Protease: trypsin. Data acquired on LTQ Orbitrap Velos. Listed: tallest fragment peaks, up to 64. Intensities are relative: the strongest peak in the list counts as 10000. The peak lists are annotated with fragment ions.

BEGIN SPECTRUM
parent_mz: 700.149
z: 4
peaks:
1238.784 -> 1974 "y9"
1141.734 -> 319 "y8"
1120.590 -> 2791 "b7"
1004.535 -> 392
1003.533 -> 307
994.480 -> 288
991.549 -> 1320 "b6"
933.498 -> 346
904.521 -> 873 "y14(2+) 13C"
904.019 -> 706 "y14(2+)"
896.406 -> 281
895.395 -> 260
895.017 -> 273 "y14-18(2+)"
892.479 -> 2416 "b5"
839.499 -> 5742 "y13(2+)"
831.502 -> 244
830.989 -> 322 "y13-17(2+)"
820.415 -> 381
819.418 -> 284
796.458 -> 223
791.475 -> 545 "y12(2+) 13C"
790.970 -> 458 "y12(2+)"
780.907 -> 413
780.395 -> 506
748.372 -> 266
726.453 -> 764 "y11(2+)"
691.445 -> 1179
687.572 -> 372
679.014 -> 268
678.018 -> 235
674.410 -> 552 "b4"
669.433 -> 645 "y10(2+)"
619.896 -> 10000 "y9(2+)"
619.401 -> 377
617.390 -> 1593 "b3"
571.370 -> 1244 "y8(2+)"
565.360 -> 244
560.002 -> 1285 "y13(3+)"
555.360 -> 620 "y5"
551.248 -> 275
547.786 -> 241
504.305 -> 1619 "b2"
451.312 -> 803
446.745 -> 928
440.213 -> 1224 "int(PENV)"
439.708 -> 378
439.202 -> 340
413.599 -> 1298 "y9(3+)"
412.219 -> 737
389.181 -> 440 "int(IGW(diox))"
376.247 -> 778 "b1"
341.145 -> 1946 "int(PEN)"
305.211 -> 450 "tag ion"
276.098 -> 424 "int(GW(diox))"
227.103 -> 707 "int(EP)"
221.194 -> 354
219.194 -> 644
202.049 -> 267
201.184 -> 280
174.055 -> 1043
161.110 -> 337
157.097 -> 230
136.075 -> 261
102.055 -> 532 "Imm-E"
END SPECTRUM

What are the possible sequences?
(itraq8)-AQIGW(diox)VEPENVPPGK(itraq8)PGLLR
Probability correct: 0.90

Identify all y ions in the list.
y5, y8, y9, y10, y11, y12, y13 and y14.